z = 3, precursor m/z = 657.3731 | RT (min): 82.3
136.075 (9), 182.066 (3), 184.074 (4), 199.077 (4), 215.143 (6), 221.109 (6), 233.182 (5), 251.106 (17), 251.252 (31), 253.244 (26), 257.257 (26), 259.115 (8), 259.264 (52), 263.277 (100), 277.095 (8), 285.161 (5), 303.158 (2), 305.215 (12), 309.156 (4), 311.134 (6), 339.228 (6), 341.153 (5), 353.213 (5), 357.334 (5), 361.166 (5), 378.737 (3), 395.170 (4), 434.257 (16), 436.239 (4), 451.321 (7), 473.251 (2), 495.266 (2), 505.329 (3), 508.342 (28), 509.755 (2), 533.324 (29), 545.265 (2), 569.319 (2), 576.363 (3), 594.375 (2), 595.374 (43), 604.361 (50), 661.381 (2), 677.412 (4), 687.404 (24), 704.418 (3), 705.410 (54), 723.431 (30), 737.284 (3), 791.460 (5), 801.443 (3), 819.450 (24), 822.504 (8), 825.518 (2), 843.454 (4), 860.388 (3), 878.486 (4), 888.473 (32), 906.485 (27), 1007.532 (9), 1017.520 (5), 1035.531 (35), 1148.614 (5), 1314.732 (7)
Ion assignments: {"y1+": 451.321, "y2+": 508.342, "y3+": 595.374, "y4+": 723.431, "y5+": 822.504, "b1+": 434.257, "b2+": 533.324, "b3+": 604.361, "b4+": 705.410, "b5+": 819.450, "b6+": 906.485, "b7+": 1035.531, "b8+": 1148.614, "y4-H2O++": 353.213, "b4-H2O+": 687.404, "b5-H2O+": 801.443, "b6-H2O+": 888.473, "b7-H2O+": 1017.520, "a2+": 505.329, "a3+": 576.363, "a4+": 677.412, "a5+": 791.460, "a6+": 878.486, "a7+": 1007.532, "intact tag": 305.215}
Match: (+304.21)-EVATNSELVQSGK(+304.21) (confidence 99%)
PTMs: a TMTpro tag on the N-terminus and a TMTpro tag on K13
Elemental formula: C72[13C]14H146N18[15N]4O29
Calculated monoisotopic mass: 1969.0977 Da
Mass error: -0.1 ppm
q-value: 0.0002
Residues the ladder does not order: none

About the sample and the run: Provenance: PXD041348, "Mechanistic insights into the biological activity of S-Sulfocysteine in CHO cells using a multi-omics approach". The sample analysed here came from Cricetulus griseus. Conditions of this sample: run type: fraction series; strain: CHO-K1 GS; material: cells; extract: tryptic peptides, high pH reversed-phase fraction; fraction: fraction 2. Enzyme: trypsin. Acquisition was done on timsTOF Pro.